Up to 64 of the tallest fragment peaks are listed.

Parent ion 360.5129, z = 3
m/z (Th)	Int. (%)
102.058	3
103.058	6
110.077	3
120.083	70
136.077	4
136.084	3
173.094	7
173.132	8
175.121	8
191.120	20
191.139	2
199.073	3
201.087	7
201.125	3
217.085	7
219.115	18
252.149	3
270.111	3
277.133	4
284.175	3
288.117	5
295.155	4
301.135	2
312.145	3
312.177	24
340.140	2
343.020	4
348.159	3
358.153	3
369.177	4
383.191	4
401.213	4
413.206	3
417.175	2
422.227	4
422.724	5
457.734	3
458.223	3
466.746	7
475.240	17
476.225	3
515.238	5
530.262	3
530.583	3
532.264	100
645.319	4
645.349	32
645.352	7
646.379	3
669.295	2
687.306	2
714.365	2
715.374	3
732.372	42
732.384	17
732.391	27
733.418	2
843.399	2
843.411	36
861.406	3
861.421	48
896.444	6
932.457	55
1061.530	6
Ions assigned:
m/z 175.121: y1
m/z 312.177: y2
m/z 475.240: y3
m/z 532.264: y4
m/z 645.349: y5
m/z 732.384: y6
m/z 861.421: y7
m/z 932.457: y8
m/z 219.115: b2
m/z 348.159: b3
m/z 295.155: y2-NH3
m/z 458.223: y3-NH3
m/z 515.238: y4-NH3
m/z 714.365: y6-H2O
m/z 843.411: y7-H2O
m/z 457.734: y8-H2O²⁺
m/z 417.175: b4-H2O
m/z 530.262: b5-H2O
m/z 191.120: a2
m/z 173.094: int(AE-CO)
m/z 201.087: int(AE)
m/z 201.125: int(SL)
m/z 358.153: int(GYH)
m/z 120.083: immonium F
m/z 136.077: immonium Y
Proposed peptide: FAESLGYHR
Estimated probability: 0.99
Calculated monoisotopic mass: 1078.5196 Da; Share of listed intensity explained: 70%; Bonds covered: 8 of 8; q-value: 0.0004; Precursor neutral mass: 1078.517 Da; Order not fixed by the main ion series: none

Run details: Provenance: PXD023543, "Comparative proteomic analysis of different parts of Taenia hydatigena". Source species: Taenia hydatigena. Digestion: trypsin. The instrument was TripleTOF 5600.